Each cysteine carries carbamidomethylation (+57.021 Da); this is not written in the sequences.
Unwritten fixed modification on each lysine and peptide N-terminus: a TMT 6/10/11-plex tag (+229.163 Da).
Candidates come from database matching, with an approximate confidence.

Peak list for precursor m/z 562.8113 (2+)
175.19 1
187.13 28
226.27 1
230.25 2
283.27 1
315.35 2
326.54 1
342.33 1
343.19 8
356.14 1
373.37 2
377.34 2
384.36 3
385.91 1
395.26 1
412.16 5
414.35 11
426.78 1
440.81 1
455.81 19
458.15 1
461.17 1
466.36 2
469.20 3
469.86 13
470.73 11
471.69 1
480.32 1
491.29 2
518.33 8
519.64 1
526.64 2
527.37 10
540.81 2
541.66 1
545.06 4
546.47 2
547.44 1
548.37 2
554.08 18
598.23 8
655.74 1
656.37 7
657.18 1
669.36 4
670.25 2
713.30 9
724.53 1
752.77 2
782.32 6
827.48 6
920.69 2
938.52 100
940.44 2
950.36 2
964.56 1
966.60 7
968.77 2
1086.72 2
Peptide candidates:
1) LPSEGPQPA (99%)
Theoretical neutral mass: 1123.6076 Da; Precursor mass error: +0.4 ppm; Share of listed intensity explained: 59%; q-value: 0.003; Cleavage: one end was not made by the enzyme
Fragment assignments:
187.13,y(2)
412.16,y(4)
469.20,y(5)
598.23,y(6)
782.32,y(8)
343.19,b(1)
527.37,b(3)
656.37,b(4)
713.30,b(5)
938.52,b(7)
315.35,a(1)
554.08,prec-H2O^2
657.18,b(4) M+1

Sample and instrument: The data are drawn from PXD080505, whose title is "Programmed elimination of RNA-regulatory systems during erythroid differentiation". Species listed for the study: Homo sapiens and Mus musculus. The sample: material: sorted blood reticulocytes; method: TMT multiplexed, SPS-MS3 with FAIMS; fraction: BPRP fraction 11. Proteins were proteolysed with trypsin. The fragmentation method was CID. The fragment scans are low resolution (about ±0.5 m/z).